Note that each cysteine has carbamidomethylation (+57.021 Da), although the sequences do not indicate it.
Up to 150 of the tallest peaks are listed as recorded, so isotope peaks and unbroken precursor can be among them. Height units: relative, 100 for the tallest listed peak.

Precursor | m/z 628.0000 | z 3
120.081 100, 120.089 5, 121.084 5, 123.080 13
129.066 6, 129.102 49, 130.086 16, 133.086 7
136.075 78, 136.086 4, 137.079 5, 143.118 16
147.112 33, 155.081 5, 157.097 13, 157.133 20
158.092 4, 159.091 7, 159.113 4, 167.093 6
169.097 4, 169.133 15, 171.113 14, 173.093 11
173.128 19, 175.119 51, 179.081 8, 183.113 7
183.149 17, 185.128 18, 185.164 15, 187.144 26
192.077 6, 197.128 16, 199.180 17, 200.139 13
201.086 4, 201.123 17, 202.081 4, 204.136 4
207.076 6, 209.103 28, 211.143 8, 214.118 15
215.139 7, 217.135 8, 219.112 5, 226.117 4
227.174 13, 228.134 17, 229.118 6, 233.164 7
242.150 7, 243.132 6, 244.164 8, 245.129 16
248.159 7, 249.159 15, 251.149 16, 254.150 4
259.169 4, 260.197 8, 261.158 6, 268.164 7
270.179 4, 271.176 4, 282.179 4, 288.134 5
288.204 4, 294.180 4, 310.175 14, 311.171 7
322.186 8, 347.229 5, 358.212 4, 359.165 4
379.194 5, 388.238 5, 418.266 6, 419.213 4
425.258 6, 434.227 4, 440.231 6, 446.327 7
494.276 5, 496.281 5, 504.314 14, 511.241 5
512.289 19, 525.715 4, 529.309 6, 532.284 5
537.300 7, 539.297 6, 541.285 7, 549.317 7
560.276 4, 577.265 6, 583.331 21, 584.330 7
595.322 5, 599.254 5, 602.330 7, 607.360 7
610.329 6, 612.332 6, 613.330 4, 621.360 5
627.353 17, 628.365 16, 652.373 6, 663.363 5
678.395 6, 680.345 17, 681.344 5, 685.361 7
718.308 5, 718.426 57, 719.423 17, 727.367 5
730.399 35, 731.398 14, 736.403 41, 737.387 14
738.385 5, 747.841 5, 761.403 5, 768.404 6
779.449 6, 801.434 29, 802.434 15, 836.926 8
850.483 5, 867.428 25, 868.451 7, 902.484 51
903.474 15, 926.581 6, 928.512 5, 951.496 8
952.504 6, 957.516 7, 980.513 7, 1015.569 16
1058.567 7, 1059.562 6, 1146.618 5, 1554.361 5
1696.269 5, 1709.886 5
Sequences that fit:
1. AHLTALEMLTAFASHIR, probability 99%
PTMs: none
Monoisotopic mass: 1880.9931 Da
Mass error: -7.9 ppm
From protein: Large ribosomal subunit protein mL53 (MRPL53, Q96EL3)
Position in protein: 79-95
Taxon: Homo sapiens
Measured neutral mass: 1880.978 Da
Order not shown by the fragments: A1-H2, T4-A5
Explained peaks: 175.119 y1+ +R, 288.204 y2+ +I, 425.258 y3+ +H, 512.289 y4+ +S, 583.331 y5+ +A, 730.399 y6+ +F, 801.434 y7+ +A, 902.484 y8+ +T, 1015.569 y9+ +L, 1146.618 y10+ +M, 209.103 b2+ +AH, 322.186 b3+ +L, 494.276 b5+ +TA, 607.360 b6+ +L, 736.403 b7+ +E, 867.428 b8+ +M, 434.227 b8++, 980.513 b9+ +L, 541.285 b10++ +T, 158.092 y1-NH3+, 271.176 y2-NH3+, 532.284 b10-H2O++, 120.081 F immonium, 121.084 F immonium isotope, 584.330 y5+ isotope, 731.398 y6+ isotope, 802.434 y7+ isotope

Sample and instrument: The material is from Homo sapiens. Recorded for this sample: run type: fraction series; strain: HEK293; material: cells; dose: 1 mg peptide; fraction: 04. Fragmentation technique: HCD.